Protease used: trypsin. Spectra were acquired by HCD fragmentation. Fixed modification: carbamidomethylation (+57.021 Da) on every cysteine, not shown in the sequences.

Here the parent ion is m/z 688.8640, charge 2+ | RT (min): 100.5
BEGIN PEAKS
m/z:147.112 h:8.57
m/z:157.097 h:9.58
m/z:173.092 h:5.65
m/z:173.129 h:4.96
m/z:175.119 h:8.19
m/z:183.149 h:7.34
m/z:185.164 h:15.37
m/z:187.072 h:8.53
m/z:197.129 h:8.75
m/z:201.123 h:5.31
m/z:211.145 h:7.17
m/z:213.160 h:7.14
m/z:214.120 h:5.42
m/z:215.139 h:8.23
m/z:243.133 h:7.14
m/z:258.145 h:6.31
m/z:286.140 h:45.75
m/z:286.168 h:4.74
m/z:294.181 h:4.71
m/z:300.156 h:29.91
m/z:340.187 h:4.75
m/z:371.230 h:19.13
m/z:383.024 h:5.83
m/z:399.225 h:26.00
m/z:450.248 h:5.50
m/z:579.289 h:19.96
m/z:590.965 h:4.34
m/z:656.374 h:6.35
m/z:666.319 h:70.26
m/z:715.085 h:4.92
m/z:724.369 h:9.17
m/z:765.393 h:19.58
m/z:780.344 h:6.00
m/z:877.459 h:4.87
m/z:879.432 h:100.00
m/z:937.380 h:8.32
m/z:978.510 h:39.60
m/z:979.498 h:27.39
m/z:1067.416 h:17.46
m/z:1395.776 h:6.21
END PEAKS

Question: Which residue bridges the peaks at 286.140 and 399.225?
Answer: Gap 113.085: leucine or isoleucine (L/I), residue mass 113.084.

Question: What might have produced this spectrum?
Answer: {"VGELVNVSEGFAR": "near certain"}

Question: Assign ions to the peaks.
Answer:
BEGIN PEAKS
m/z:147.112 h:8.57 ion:unassigned
m/z:157.097 h:9.58 ion:b2
m/z:173.092 h:5.65 ion:unassigned
m/z:173.129 h:4.96 ion:unassigned
m/z:175.119 h:8.19 ion:y1
m/z:183.149 h:7.34 ion:unassigned
m/z:185.164 h:15.37 ion:int LV-CO
m/z:187.072 h:8.53 ion:int GE
m/z:197.129 h:8.75 ion:unassigned
m/z:201.123 h:5.31 ion:unassigned
m/z:211.145 h:7.17 ion:unassigned
m/z:213.160 h:7.14 ion:int LV
m/z:214.120 h:5.42 ion:int VN
m/z:215.139 h:8.23 ion:int EL-CO
m/z:243.133 h:7.14 ion:int EL
m/z:258.145 h:6.31 ion:a3
m/z:286.140 h:45.75 ion:b3
m/z:286.168 h:4.74 ion:unassigned
m/z:294.181 h:4.71 ion:unassigned
m/z:300.156 h:29.91 ion:int GEL
m/z:340.187 h:4.75 ion:unassigned
m/z:371.230 h:19.13 ion:a4
m/z:383.024 h:5.83 ion:unassigned
m/z:399.225 h:26.00 ion:b4
m/z:450.248 h:5.50 ion:y4
m/z:579.289 h:19.96 ion:y5
m/z:590.965 h:4.34 ion:unassigned
m/z:656.374 h:6.35 ion:unassigned
m/z:666.319 h:70.26 ion:y6
m/z:715.085 h:4.92 ion:unassigned
m/z:724.369 h:9.17 ion:unassigned
m/z:765.393 h:19.58 ion:y7
m/z:780.344 h:6.00 ion:unassigned
m/z:877.459 h:4.87 ion:unassigned
m/z:879.432 h:100.00 ion:y8
m/z:937.380 h:8.32 ion:unassigned
m/z:978.510 h:39.60 ion:y9
m/z:979.498 h:27.39 ion:unassigned
m/z:1067.416 h:17.46 ion:unassigned
m/z:1395.776 h:6.21 ion:unassigned
END PEAKS